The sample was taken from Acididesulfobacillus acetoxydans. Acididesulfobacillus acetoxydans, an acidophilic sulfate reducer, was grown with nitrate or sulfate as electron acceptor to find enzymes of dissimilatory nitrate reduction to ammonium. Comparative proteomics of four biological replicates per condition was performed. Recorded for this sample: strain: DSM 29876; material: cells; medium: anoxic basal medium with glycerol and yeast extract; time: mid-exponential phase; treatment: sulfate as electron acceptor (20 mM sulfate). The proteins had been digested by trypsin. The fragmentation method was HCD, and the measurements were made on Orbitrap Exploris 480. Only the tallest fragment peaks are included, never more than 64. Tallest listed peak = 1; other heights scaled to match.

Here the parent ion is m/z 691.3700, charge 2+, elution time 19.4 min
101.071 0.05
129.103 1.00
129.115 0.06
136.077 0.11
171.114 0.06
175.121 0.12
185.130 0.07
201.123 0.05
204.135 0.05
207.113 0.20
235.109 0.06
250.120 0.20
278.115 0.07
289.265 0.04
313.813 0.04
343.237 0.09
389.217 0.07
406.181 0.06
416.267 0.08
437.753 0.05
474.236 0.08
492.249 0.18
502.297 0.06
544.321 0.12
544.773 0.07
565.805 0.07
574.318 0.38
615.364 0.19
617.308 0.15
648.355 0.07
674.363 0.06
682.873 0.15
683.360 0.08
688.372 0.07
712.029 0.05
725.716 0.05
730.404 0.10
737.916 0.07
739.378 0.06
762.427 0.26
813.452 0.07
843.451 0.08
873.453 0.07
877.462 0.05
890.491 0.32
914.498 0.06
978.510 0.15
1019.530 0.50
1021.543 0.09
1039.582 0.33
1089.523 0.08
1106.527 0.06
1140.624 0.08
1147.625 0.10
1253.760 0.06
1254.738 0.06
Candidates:
1. SFKEQFAQAVAR [99%]
Modified residues: none
Molecular formula: C62H96N18O18
Cleavages seen: 8 of 11
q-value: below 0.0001
From protein: Small integral membrane protein (DUF2273) (DEACI_2504, A0A8S0W3Z9)
Location: 2-13
Assigned peaks:
ion	m/z
y1	175.121
y4	416.267
y5	544.321
y6	615.364
y7	762.427
y8	890.491
y9	1019.530
y10	1147.625
y10(2+)	574.318
b2	235.109
b4	492.249
y8-NH3	873.453
y10-NH3(2+)	565.805
b4-H2O	474.236
a2	207.113
Imm-Q	101.071
Imm-R	129.115